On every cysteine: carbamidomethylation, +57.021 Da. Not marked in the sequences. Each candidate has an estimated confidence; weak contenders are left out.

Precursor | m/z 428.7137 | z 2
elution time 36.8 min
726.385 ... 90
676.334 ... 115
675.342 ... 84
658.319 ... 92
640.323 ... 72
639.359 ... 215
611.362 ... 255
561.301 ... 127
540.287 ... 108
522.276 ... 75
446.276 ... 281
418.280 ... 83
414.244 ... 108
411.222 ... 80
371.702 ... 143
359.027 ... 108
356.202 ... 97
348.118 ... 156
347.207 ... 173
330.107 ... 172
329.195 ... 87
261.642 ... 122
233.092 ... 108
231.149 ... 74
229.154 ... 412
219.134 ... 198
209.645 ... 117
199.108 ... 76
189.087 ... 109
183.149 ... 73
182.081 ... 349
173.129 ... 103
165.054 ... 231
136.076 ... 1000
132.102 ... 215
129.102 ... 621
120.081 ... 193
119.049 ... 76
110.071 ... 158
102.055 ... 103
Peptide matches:
* KAFVDNY (near certain, 99%)
Mods: none
Monoisotopic mass: 855.4127 Da
Mass error: +0.2 ppm
Explained intensity: 35%
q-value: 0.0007
Protein: Active breakpoint cluster region-related protein (ABR, Q12979)
Observed mass: 855.413 Da
Assigned peaks:
ion	m/z
Imm-F	120.081
Imm-Y	136.076
y1	182.081
b3-18	329.195
b3	347.207
a4	418.280
b4	446.276
b5	561.301
b6-17	658.319
b6	675.342

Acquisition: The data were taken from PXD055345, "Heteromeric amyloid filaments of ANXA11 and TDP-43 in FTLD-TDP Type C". Origin (species): Homo sapiens. Sarkosyl-insoluble filaments, HFIP disassembly, urea, reduction/alkylation, chymotrypsin digestion, STAGE-tip fractionation (5-60% MeCN), nanoLC C18, Q Exactive Plus, DDA top15. Conditions of this sample: material: prefrontal cortex, sarkosyl-insoluble filament extract; clinical group: FTLD-TDP type C; extract: sarkosyl-insoluble, chymotrypsin digest; fraction: 1. Peptides were produced with chymotrypsin as the protease. The spectra come from Q Exactive Plus, and fragmentation was by HCD.